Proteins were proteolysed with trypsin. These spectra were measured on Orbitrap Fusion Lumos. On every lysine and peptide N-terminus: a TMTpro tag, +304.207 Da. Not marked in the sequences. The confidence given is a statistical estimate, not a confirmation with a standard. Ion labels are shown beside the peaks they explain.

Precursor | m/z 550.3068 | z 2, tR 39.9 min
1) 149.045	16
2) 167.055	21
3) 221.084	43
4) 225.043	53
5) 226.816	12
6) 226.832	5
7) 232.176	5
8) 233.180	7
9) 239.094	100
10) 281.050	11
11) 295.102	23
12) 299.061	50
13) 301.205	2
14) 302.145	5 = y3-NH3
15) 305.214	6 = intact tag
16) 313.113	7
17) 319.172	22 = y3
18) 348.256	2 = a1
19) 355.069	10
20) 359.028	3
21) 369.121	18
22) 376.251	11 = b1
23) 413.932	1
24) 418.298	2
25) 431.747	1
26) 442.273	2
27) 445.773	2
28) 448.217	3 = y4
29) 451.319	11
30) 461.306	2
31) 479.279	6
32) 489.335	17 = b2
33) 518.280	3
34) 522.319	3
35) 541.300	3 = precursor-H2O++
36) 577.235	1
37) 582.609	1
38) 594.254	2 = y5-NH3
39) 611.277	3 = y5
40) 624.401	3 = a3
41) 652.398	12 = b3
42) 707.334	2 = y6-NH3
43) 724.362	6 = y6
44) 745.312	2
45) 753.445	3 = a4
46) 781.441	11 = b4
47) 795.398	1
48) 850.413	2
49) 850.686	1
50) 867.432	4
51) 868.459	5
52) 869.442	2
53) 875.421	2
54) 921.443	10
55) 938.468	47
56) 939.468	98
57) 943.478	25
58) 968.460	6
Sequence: ALYESGR 0.90
Modifications: only the fixed ones
Chemical formula: C42[13C]7H79N11[15N]2O15
Monoisotopic mass: 1098.5994 Da
Order not fixed by the main ion series: S5-R7